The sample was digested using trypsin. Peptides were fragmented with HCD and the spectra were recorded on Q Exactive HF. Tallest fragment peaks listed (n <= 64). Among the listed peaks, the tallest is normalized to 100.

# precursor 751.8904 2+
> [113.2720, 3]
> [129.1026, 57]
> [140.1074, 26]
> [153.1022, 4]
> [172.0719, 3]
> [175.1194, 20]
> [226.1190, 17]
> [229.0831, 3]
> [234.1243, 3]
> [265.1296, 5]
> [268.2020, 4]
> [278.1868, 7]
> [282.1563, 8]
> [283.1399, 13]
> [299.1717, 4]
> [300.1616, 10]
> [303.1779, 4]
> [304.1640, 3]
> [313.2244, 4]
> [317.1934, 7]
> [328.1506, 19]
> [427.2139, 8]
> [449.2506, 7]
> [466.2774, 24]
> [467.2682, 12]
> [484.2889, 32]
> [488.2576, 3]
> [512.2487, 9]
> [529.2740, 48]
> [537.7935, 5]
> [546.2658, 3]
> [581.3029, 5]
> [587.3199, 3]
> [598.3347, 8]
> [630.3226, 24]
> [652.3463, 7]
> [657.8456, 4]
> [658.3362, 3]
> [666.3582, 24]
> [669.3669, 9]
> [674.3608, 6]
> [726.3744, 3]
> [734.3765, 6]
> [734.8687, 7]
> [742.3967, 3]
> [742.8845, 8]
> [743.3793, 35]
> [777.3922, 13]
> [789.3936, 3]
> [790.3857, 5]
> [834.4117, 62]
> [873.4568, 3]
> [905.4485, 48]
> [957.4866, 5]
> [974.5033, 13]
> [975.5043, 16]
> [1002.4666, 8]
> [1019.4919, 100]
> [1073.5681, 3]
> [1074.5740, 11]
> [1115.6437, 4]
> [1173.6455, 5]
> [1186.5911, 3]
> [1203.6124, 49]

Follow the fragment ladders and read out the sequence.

With m/z 751.8904 and charge 2+, the precursor has a neutral mass of 1501.766 Da.

In the y series, reading runs from the C-terminus and begins at water plus a proton (19.018):
y1 175.1194: +156.1016 = R
y2 304.1640: +129.0446 = E
y4 529.2740: +225.1100 = possibly P + Q (order not shown)
y5 630.3226: +101.0486 = T
y6 777.3922: +147.0696 = F
y7 834.4117: +57.0195 = G
y8 905.4485: +71.0368 = A
y9 1019.4919: +114.0434 = N
y? 1203.6124: +184.1205 = possibly A + L/I (order not shown)
Delta (MH+ - last y): 299.16 = possibly L/I + W (order not shown)

b ions: N-terminus first, starting mass one proton (1.007):
b2 172.0719: +171.0646 = possibly G + N (order not shown)
b4 484.2889: +312.2170 = maybe R + R
b5 598.3347: +114.0458 = N
b6 669.3669: +71.0322 = A
b8 873.4568: +204.0899 = possibly F + G (order not shown)
b9 974.5033: +101.0465 = T

The complement of y 1203.6124 lies 128.10 from b 172.0719: K

Combined: (171.0646 Da)K(184.1205 Da)NAGFT(225.1100 Da)ER. These steps give only the mass of each gap.

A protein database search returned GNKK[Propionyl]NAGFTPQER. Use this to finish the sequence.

The gap of 171.0646 is GN, calculated 171.064.
The gap of 184.1205 is K[Propionyl], calculated 184.121.
The gap of 225.1100 is PQ, calculated 225.111.
The whole peptide comes to 1501.764 Da, against 1501.766 measured.

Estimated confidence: 90%
Peak identities: y1 (175.1194) | y2 (304.1640) | y4 (529.2740) | y5 (630.3226) | y6 (777.3922) | y7 (834.4117) | y8 (905.4485) | y9 (1019.4919) | y10 (1203.6124) | y11^2 (666.3582) | b2 (172.0719) | b4 (484.2889) | b5 (598.3347) | b6 (669.3669) | b8 (873.4568) | b9 (974.5033) | y4-NH3 (512.2487) | y9-NH3 (1002.4666) | y10-NH3 (1186.5911) | y11-NH3^2 (657.8456) | b3-H2O (282.1563) | b3-NH3 (283.1399) | b4-H2O (466.2774) | b5-NH3 (581.3029) | b6-NH3 (652.3463) | b9-NH3 (957.4866) | parent-H2O^2 (742.8845) | parent-NH3^2 (743.3793) | int. PQ (226.1190) | int. K[Propionyl]N (299.1717) | int. KK[Propionyl] (313.2244) | b9 isotope (975.5043)